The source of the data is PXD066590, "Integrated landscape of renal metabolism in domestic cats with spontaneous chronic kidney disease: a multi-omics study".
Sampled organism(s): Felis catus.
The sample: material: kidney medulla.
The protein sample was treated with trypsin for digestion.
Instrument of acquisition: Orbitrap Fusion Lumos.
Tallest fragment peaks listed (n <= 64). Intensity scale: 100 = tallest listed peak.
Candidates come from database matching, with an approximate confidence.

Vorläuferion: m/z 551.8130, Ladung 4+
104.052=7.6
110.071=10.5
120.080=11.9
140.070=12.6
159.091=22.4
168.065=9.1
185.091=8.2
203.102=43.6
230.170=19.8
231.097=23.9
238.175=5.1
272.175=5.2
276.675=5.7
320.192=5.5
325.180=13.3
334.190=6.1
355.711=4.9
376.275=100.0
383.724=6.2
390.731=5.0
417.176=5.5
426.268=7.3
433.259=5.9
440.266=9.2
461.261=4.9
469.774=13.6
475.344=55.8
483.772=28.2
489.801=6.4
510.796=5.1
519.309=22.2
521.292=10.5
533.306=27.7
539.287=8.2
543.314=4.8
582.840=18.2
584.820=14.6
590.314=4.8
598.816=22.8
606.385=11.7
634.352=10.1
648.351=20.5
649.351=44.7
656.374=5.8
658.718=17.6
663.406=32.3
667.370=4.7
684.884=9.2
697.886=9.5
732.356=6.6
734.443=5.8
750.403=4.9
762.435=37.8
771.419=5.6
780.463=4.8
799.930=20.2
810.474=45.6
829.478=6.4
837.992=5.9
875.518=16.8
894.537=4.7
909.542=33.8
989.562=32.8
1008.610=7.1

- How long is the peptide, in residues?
  15 residues in total.

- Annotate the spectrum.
  immonium M = 104.052; immonium H = 110.071; immonium F = 120.080; immonium W = 159.091; a2 = 203.102; tag ion = 230.170; b2 = 231.097; y2^2+ = 238.175; y1 = 376.275; b3 = 417.176; y2 = 475.344; b8^2+ = 598.816; y3 = 606.385; b9^2+ = 648.351; y13^3+ = 658.718; y4 = 663.406; int. DGK[+229.1629]H = 667.370; b10^2+ = 697.886; b11^2+ = 771.419; b12^2+ = 799.930; y5 = 810.474; y11-NH3^2+ = 829.478; y11^2+ = 837.992; y12^2+ = 894.537; y6 = 909.542; y7 = 1008.610

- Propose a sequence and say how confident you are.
  TEWLDGK[+229.1629]HVVFGMVK[+229.1629] (99%)

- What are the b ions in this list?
  b2, b3, b8, b9, b10, b11 and b12.

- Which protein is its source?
  Peptidyl-prolyl cis-trans isomerase A (PPIA, Q8HXS3), residues 119 to 133 (other genes whose proteins hold it: 3).

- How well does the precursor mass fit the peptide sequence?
  Using the theoretical m/z of 551.8130, one obtains an error of 0.0 ppm.